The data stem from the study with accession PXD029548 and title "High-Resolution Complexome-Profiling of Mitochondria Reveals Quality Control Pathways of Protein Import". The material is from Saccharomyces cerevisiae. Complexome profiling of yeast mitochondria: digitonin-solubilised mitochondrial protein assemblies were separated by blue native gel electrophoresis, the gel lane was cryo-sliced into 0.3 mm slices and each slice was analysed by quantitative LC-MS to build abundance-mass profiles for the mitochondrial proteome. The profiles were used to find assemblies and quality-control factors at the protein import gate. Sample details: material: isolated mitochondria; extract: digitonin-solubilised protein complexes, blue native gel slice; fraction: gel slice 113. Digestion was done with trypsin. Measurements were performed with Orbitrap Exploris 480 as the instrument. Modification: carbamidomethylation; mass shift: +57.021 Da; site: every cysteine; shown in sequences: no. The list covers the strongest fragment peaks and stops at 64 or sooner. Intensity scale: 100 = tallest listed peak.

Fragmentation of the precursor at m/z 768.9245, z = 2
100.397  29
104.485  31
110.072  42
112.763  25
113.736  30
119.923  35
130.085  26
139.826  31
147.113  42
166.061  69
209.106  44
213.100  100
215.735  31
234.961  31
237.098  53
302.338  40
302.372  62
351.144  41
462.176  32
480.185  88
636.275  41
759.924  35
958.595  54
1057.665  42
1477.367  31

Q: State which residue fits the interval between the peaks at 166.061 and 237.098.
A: They sit 71.037 apart, and that matches alanine (A) (residue mass 71.037).

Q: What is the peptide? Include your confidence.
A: (fo)-HANEVGLLSITQVK
Probability: 0.90

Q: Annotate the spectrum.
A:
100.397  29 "?"
104.485  31 "?"
110.072  42 "H immonium"
112.763  25 "?"
113.736  30 "?"
119.923  35 "?"
130.085  26 "y1-NH3"
139.826  31 "?"
147.113  42 "y1"
166.061  69 "b1"
209.106  44 "a2"
213.100  100 "?"
215.735  31 "?"
234.961  31 "?"
237.098  53 "b2"
302.338  40 "?"
302.372  62 "?"
351.144  41 "b3"
462.176  32 "b4-H2O"
480.185  88 "b4"
636.275  41 "b6"
759.924  35 "precursor-H2O++"
958.595  54 "y9"
1057.665  42 "y10"
1477.367  31 "?"

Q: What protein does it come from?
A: MICOS complex subunit MIC60 (MIC60, P36112), residues 265 to 278.

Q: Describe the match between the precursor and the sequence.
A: The theoretical m/z is 768.9227, which gives an error of +2.4 ppm.